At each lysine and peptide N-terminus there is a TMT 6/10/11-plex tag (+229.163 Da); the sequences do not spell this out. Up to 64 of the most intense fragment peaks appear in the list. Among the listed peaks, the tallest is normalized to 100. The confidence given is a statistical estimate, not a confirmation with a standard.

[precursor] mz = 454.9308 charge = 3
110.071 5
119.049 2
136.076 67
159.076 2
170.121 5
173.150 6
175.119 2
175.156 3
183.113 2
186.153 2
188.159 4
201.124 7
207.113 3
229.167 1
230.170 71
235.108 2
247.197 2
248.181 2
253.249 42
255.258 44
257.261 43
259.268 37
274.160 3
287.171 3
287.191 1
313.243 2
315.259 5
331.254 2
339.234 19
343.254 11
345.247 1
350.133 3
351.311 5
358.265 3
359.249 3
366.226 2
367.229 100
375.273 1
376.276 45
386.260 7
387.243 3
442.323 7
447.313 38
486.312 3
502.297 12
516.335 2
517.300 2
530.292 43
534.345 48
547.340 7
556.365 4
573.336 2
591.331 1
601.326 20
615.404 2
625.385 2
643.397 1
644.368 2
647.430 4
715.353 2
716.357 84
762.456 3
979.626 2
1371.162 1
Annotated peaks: y1 +K (376.276), y2 +A (447.313), y3 +S (534.345), y4 +L (647.430), y5 +D (762.456), b1 +H (367.229), b2 +Y (530.292), b3 +A (601.326), b4 +D (716.357), y1-H2O (358.265), y1-NH3 (359.249), y3-H2O (516.335), a1 (339.234), a2 (502.297), a3 (573.336), int(SA) (159.076), int(LS-H2O) (183.113), int(LS) (201.124), int(YA-CO) (207.113), int(YA) (235.108), int(YAD) (350.133), imm(H) (110.071), imm(Y) (136.076), intact tag (230.170)
Plausible peptides: {"HYADLSAK": 0.99}
Modified residues: only the fixed ones; Calculated monoisotopic mass: 1361.7709 Da; Share of listed intensity explained: 68%; Backbone bonds with an ion: 7 of 7; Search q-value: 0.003; Order taken from the database: none

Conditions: Species: Lathyrus oleraceus subsp. oleraceus. Sample conditions: material: seed protein isolate. Digestion of the proteins employed trypsin. Instrument: Q Exactive.